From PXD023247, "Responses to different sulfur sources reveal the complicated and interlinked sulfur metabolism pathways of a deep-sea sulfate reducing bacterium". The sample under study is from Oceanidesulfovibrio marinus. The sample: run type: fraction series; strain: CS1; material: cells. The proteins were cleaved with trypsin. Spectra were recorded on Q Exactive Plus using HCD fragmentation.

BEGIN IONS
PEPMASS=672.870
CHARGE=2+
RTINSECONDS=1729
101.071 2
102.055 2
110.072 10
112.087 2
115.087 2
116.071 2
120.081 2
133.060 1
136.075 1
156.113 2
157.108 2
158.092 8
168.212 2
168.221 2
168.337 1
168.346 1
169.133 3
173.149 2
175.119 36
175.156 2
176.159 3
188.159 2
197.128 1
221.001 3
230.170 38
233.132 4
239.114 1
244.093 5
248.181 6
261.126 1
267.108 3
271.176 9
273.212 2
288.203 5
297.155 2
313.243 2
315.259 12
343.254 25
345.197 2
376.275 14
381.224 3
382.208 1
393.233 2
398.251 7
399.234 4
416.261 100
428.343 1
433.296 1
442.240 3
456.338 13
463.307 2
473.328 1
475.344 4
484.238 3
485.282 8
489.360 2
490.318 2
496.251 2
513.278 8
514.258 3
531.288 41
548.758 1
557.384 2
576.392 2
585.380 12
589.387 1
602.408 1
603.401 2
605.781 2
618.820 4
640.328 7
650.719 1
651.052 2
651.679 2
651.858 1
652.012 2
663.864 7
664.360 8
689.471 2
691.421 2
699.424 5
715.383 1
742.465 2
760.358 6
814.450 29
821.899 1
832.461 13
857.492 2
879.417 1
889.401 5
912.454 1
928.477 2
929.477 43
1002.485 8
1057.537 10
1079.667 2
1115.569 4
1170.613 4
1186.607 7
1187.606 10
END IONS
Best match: [TMT6plex]-LLENDN[Deamidated]QLR
Confidence in the match: high, 99%
Lower-ranked matches: none
Intensity explained: 71%; Bonds covered: 8 of 8; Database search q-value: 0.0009; Taxon: Oceanidesulfovibrio marinus; Measured neutral mass: 1343.725 Da
Peak labels: [(416.261, "y3"), (929.477, "b6"), (531.288, "y4"), (230.170, "tag ion"), (175.119, "y1"), (814.450, "b5"), (343.254, "b1"), (456.338, "b2"), (315.259, "a1"), (585.380, "b3"), (1057.537, "b7"), (271.176, "y2-NH3"), (664.360, "precursor-NH3^2"), (158.092, "y1-NH3"), (1002.485, "y8"), (513.278, "y4-H2O"), (663.864, "precursor-H2O^2"), (398.251, "y3-H2O"), (760.358, "y6"), (699.424, "b4"), (889.401, "y7"), (288.203, "y2"), (244.093, "int(EN)"), (1170.613, "b8"), (399.234, "y3-NH3"), (514.258, "y4-NH3"), (112.087, "imm(R-NH3)"), (157.108, "y1-H2O"), (102.055, "imm(E)"), (101.071, "imm(Q)"), (557.384, "a3"), (428.343, "a2"), (912.454, "b6-NH3")]